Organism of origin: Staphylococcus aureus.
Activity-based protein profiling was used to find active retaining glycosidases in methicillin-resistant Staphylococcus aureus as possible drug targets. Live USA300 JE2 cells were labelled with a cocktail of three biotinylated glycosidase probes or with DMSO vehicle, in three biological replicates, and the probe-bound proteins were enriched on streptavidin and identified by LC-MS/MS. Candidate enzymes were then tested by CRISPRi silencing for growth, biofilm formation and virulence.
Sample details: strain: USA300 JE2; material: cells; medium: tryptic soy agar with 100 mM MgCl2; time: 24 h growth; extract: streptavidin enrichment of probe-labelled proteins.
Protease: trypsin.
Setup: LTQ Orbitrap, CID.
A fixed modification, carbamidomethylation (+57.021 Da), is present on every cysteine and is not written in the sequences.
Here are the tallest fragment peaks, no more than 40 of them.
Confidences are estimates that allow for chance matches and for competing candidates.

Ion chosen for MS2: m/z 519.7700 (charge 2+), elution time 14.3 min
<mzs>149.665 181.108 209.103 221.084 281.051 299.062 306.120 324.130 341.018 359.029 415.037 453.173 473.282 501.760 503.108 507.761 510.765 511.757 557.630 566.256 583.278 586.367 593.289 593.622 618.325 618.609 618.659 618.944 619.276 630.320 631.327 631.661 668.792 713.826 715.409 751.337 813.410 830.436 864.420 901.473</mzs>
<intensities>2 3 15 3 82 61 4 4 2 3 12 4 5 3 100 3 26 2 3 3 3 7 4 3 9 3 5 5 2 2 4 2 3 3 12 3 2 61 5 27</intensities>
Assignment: HADELNAIR (99%)
Chemical formula: C43H71N15O15
Error: +0.0 ppm
Backbone bonds with an ion: 7 of 8
Protein: Transcriptional repressor NrdR (nrdR, P67315)
Location: 18-26
Taxon: Staphylococcus aureus
Precursor neutral mass: 1037.525 Da
Order not shown by the fragments: N6-A7
Annotation: 181.108 is a2; 209.103 is b2; 306.120 is b3-H2O; 324.130 is b3; 453.173 is b4; 473.282 is y4; 510.765 is prec-H2O²⁺; 566.256 is b5; 586.367 is y5; 715.409 is y6; 751.337 is b7; 813.410 is y7-NH3; 830.436 is y7; 864.420 is b8; 901.473 is y8